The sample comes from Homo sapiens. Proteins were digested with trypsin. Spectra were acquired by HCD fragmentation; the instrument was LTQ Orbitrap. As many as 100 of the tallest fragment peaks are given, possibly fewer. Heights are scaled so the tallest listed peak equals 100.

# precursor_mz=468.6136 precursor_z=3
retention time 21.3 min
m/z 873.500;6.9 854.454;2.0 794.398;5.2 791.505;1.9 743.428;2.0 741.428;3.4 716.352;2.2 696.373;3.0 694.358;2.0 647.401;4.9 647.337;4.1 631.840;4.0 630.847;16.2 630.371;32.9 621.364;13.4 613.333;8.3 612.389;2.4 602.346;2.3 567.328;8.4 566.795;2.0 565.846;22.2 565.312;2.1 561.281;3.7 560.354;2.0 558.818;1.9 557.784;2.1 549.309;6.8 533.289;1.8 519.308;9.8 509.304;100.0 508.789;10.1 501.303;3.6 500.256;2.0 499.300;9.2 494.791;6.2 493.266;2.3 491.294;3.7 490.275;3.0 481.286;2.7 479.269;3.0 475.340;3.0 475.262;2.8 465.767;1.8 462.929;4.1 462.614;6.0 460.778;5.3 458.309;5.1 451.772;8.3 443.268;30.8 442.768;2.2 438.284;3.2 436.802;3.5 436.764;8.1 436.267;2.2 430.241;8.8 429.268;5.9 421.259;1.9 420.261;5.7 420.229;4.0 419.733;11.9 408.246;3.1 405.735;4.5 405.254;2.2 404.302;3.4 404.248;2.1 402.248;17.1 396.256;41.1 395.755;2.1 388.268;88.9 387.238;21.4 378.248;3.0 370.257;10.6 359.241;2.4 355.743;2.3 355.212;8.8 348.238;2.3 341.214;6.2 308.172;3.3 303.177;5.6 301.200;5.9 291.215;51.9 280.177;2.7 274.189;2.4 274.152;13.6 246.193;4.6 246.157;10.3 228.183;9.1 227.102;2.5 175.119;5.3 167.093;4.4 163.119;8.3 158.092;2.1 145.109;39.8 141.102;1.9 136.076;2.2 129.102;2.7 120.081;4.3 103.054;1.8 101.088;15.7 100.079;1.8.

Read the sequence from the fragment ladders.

Precursor m/z 468.6136, charge 3+, neutral mass 1402.819 Da.

y ions, from the C-terminus, starting at water plus a proton (19.018):
y1 291.215: +272.197 = K(+144.10)
y2 388.268: +97.053 = P
y3 519.308: +131.040 = M
y4 791.505: +272.197 = K(+144.10)
MH+ exceeds the last y ion by 612.32, corresponding to a gap (residues unknown)

b series, read from the N-terminus, beginning at a proton (1.007):
b1 274.152: +273.145 = E with the terminal +144.10
b2 387.238: +113.086 = L/I
b4 613.333: +226.095 = possibly E + P (order not shown)

That gives [iTRAQ4plex]-EL(226.095 Da)K[iTRAQ4plex]MPK[iTRAQ4plex]; these steps do not settle the rest. Mass does not tell L from I, so L stands for either.

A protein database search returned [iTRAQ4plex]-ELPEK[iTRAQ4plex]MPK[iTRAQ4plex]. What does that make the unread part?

PE accounts for the 226.095 gap (calc. 226.095).
Its calculated mass is 1402.822 Da, and the precursor gives 1402.819.

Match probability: 99%
Fragment annotation: [(145.11, "cleaved tag"), (227.10, "internal-PE"), (246.16, "a1"), (274.15, "b1"), (274.19, "y1-17"), (291.22, "y1"), (359.24, "a2"), (370.26, "y2-18"), (387.24, "b2"), (388.27, "y2"), (396.26, "y4^2"), (402.25, "internal-EK[iTRAQ4plex]"), (404.25, "internal-K[iTRAQ4plex]M"), (443.27, "b5^2"), (451.77, "y5-18^2"), (460.78, "y5^2"), (462.61, "p-18^3"), (481.29, "internal-PEK[iTRAQ4plex]-18"), (499.30, "internal-PEK[iTRAQ4plex]"), (508.79, "b6^2"), (509.30, "y6^2"), (519.31, "y3"), (533.29, "internal-EK[iTRAQ4plex]M"), (565.85, "y7^2"), (613.33, "b4"), (791.51, "y4")]